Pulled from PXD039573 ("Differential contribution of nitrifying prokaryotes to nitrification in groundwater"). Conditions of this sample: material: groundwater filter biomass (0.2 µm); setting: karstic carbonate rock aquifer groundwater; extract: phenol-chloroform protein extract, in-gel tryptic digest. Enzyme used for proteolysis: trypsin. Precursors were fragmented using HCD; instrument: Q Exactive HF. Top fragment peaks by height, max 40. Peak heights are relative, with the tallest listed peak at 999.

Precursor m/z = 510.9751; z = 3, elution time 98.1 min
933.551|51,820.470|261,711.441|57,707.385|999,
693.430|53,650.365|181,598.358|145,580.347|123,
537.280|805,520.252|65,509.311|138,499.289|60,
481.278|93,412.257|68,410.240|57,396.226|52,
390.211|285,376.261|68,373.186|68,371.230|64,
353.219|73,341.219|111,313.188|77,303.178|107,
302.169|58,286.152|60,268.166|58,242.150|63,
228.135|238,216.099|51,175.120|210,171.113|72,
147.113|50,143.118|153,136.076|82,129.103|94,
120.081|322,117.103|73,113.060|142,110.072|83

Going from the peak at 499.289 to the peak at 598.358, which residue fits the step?
Gap 99.069: valine (V), residue mass 99.068.

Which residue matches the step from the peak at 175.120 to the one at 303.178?
gap=128.058; residue=glutamine (Q); residue mass=128.059

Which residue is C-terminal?
R = arginine.

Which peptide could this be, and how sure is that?
VQLASVLLGIFSQR
Estimated probability: 0.99

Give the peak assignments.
{"120.081": "Imm-F", "143.118": "int. LG-CO", "171.113": "int. LG", "175.120": "y1", "216.099": "int. SQ", "228.135": "b2", "242.150": "int. QL", "286.152": "y2-NH3", "303.178": "y2", "313.188": "int. QLA", "341.219": "b3", "371.230": "int. LASV", "373.186": "y3-NH3", "390.211": "y3", "412.257": "b4", "481.278": "b5-H2O", "499.289": "b5", "520.252": "y4-NH3", "537.280": "y4", "580.347": "b6-H2O", "598.358": "b6", "650.365": "y5", "693.430": "b7-H2O", "707.385": "y6", "711.441": "b7", "820.470": "y7", "933.551": "y8"}

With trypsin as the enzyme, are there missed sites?
Zero missed sites.

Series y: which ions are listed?
y1, y2, y3, y4, y5, y6, y7 and y8.

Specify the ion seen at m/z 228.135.
It is b2 at m/z 228.135: the first 2 residues (VQ), charge 1+.